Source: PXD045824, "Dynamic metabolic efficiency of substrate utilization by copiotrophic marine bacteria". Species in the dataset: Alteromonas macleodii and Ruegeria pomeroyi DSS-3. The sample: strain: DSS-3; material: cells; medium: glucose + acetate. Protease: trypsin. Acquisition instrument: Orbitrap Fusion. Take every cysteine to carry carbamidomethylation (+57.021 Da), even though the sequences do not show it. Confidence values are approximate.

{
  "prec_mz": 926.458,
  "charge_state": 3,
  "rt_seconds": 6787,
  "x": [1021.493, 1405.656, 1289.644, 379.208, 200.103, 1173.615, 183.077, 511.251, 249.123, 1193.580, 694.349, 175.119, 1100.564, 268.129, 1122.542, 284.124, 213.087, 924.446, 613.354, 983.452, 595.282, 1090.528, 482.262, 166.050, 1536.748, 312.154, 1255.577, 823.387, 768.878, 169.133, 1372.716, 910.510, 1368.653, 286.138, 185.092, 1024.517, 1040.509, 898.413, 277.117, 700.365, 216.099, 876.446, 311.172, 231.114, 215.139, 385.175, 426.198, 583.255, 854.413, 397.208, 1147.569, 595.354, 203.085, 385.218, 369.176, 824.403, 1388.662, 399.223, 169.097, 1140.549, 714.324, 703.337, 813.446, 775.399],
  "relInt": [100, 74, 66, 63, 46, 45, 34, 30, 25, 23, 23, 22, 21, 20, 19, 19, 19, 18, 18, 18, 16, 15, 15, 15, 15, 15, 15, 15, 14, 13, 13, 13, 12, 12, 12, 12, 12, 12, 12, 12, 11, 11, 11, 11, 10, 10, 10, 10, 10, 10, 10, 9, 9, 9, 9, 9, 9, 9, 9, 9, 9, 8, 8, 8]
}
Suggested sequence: AQPSTLTLIGGPVDPDATPTEVTDFGR with a sodium ion in place of a proton (+21.982 Da); the site is not settled
Confidence: 90%
Neutral mass: 2776.352 Da
Annotated peaks: 175.12 [y1+], 183.08 [b2-NH3+], 185.09 [int. PS], 200.10 [b2+], 213.09 [int. PD], 215.14 [int. TL], 268.13 [int. PST-H2O], 284.12 [int. PDA], 286.14 [int. PST], 311.17 [int. GGPV], 379.21 [y3+], 385.18 [int. PDAT], 399.22 [int. PSTL], 511.25 [y9++], 595.28 [y5+], 613.35 [int. PSTLTL], 694.35 [y6+], 703.34 [y13++], 823.39 [y7+], 898.41 [y17++], 924.45 [y8+], 983.45 [y19++], 1021.49 [y9+], 1090.53 [y21++], 1122.54 [y10+], 1193.58 [y11+], 1289.64 [y25++], 1372.72 [b14+], 1405.66 [y13+]